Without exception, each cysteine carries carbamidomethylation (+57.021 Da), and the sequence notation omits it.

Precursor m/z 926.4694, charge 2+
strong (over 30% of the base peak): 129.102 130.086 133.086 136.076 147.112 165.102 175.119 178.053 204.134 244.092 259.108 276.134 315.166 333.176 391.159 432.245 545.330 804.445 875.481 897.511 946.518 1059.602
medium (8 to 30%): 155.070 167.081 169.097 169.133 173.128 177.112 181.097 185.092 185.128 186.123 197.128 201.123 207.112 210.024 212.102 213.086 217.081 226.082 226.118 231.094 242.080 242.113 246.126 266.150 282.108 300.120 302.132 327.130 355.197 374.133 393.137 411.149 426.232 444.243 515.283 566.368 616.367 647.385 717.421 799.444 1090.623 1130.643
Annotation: {"y1-H2O+": 129.102, "b2+": 276.134, "y3-H2O+": 315.166, "y4+": 432.245, "y2+": 204.134, "y10+": 946.518, "y9+": 875.481, "y3+": 333.176, "b3+": 391.159, "b2-NH3+": 259.108, "y8+": 804.445, "y5+": 545.330, "y1+": 147.112, "y11+": 1059.602, "y1-NH3+": 130.086, "y2-H2O+": 186.123, "b3-NH3+": 374.133, "y6+": 616.367, "y12+": 1130.643, "int. TEA": 302.132}
Shortlist:
1. FQDTTEALAASTALVEGK (very strong, 99%)
Molecular formula: C80H130N20O30
Error: -1.0 ppm
Matched intensity: 46%
Bonds covered: 13 of 17
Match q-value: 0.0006
Order not shown by the fragments: F1-Q2, T4-E6, S11-T12

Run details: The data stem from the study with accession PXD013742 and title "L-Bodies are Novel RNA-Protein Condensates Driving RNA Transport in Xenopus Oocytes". Organism of origin: Xenopus laevis. Sample conditions: material: oocyte lysate, cross-linked, size-exclusion void-volume fractions; time: stage II oocyte. Proteins were subjected to digestion with trypsin. MS instrument: Q Exactive.